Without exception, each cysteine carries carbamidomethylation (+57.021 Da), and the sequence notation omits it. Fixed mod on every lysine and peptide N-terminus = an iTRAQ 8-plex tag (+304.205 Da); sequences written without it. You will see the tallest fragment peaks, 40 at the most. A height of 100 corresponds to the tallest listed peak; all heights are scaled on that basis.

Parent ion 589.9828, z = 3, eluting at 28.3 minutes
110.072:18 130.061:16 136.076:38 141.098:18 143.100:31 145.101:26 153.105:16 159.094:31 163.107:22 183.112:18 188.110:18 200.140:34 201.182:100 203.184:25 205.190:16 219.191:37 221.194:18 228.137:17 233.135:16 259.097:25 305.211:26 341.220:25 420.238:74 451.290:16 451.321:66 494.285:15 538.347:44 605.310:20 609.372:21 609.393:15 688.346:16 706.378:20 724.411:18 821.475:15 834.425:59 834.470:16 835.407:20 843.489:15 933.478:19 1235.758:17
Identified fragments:
451.321,y1
609.393,y3
724.411,y4
821.475,y5
420.238,b1
834.425,b4
706.378,y4-H2O
159.094,Imm-W
305.211,tag ion
Peptide call: DLWDLPDGTK (confidence 99%)
Modified residues: only the fixed ones
Chemical formula: C66[13C]14H126N18[15N]2O24
Explained intensity: 30%
Cleavages seen: 6 of 9
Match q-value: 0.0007
Measured neutral mass: 1766.927 Da
Stretches of unproven order: L2-D4, G8-T9

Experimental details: The sample is from Arachis hypogaea. The sample: run type: fraction series; material: shell; extract: high-pH reversed-phase peptide fraction; itraq channels: mixed treatment conditions. Enzymatic digestion was performed using trypsin. Spectrometer: TripleTOF 5600.